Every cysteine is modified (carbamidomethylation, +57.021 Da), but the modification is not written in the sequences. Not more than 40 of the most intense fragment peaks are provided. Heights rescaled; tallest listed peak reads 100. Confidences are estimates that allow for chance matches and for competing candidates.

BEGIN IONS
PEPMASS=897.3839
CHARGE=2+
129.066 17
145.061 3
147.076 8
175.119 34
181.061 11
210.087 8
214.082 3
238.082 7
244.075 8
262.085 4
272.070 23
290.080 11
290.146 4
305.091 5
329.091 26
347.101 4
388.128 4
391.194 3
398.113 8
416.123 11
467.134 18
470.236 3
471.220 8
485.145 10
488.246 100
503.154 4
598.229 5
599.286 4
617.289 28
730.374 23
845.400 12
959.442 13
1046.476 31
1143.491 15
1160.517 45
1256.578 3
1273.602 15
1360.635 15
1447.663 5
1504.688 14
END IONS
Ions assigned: 145.061: int. GS, 175.119: y1, 262.085: a2, 272.070: b2-H2O, 290.080: b2, 290.146: y2, 305.091: int. CGS, 329.091: b3-H2O, 347.101: b3, 391.194: y3, 416.123: b4-H2O, 470.236: y4-H2O, 471.220: y4-NH3, 488.246: y4, 503.154: b5-H2O, 617.289: y5, 730.374: y6, 845.400: y7, 959.442: y8, 1046.476: y9, 1143.491: y10-NH3, 1160.517: y10, 1256.578: y11-NH3, 1273.602: y11, 1360.635: y12, 1447.663: y13, 1504.688: y14
Proposed sequence: ECGSSLNSNDIEPTDR
Certainty: 0.99
Alternatives: n/a
Modifications: only the fixed ones
Molecular formula: C69H112N22O32S
Calculated mass: 1792.7534 Da
Error: -0.1 ppm
Share of listed intensity explained: 81%
Neutral mass: 1792.753 Da

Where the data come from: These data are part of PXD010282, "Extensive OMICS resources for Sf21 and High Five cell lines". The study's record names Spodoptera frugiperda and Trichoplusia ni. The sample: strain: Sf21; material: cells; extract: tryptic peptides, high pH reversed-phase prefractionated; method: MaxQuant Andromeda peak list, HCD FTMS. Cleavage enzyme: trypsin. Note that fragments of known charge are reported as if singly charged.